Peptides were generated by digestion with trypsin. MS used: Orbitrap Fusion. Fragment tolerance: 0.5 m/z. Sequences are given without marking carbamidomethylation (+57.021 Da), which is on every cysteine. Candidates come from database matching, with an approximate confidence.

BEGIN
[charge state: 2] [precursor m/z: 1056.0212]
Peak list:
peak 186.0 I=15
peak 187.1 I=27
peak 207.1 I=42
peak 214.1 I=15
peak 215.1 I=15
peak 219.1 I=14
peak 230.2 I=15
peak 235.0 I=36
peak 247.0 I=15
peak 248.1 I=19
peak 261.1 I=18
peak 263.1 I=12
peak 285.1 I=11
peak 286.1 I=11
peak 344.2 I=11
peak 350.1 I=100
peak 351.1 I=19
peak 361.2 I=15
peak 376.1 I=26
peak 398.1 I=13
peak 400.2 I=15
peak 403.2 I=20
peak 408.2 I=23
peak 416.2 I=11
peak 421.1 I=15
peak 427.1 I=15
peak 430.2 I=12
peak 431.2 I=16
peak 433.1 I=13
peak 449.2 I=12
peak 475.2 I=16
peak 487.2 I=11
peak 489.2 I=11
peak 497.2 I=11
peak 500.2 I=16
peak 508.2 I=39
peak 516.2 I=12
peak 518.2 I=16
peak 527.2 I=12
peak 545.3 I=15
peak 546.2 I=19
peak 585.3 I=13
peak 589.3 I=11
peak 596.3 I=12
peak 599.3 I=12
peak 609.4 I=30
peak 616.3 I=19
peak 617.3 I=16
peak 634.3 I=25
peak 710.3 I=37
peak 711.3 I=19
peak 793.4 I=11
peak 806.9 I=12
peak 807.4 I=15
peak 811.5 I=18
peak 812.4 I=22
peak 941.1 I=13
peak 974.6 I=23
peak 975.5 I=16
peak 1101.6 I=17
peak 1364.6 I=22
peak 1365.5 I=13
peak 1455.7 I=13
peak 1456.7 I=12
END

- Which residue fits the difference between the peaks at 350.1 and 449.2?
  The spacing of 99.1 matches valine (V), whose residue mass is 99.1.

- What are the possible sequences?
  SFDVNAIENFYTTTFITK, probability 99%

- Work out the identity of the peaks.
  248.1 y2+ | 361.2 y3+ | 508.2 y4+ | 609.4 y5+ | 710.3 y6+ | 811.5 y7+ | 974.6 y8+ | 1364.6 y11+ | 235.0 b2+ | 350.1 b3+ | 449.2 b4+ | 634.3 b6+ | 344.2 y3-NH3+ | 793.4 y7-H2O+ | 431.2 b4-H2O+ | 545.3 b5-H2O+ | 546.2 b5-NH3+ | 616.3 b6-H2O+ | 207.1 a2+ | 421.1 a4+ | 351.1 b3+ iso1 | 711.3 y6+ iso1 | 975.5 y8+ iso1 | 1365.5 y11+ iso1

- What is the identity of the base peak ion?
  The ion at m/z 350.1 is b3+, corresponding to the first 3 residues (SFD), charge 1+.